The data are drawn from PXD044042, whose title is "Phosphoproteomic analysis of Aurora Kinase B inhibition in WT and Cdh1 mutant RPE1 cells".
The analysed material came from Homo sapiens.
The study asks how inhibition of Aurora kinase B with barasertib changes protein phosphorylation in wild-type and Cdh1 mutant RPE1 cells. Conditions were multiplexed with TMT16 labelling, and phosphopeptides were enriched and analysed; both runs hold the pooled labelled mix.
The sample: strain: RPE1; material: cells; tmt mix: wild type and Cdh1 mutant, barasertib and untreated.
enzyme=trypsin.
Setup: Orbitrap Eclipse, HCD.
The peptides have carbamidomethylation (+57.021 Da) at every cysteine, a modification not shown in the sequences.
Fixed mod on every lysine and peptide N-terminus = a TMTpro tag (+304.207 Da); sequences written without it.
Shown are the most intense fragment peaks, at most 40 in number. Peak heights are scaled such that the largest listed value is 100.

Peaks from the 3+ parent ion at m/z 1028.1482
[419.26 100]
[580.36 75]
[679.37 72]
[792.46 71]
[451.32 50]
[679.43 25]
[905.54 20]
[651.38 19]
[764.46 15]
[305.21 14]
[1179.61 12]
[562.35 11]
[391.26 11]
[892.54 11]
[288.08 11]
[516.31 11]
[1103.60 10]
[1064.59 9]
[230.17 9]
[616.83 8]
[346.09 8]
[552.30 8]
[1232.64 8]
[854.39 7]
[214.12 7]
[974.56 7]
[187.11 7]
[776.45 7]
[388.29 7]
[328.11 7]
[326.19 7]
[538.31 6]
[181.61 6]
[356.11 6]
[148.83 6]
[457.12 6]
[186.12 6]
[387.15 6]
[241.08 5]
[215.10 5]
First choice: NPYLLS[Phospho]EEEDDDVDGDVNVEK, probability 0.99
Modified residues: phosphorylation on S6
Calculated monoisotopic mass: 3081.4200 Da
Error: +0.9 ppm
Share of listed intensity explained: 87%
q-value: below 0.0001
Protein's organism: Homo sapiens
Peak labels:
mz,ion
186.12,internal-VN-CO
187.11,internal-DV-CO
214.12,internal-VN
215.10,internal-DV
288.08,internal-DGD
305.21,whole tag
346.09,internal-DDD
387.15,internal-DVDG
391.26,a1
419.26,b1
451.32,y1
516.31,b2
562.35,y2-H2O
580.36,y2
651.38,a3
679.37,b3
679.43,y3
764.46,a4
776.45,y4-NH3
792.46,b4
892.54,y5
905.54,b5
974.56,b6-H3PO4
1064.59,y7
1103.60,b7-H3PO4
1179.61,y8
1232.64,b8-H3PO4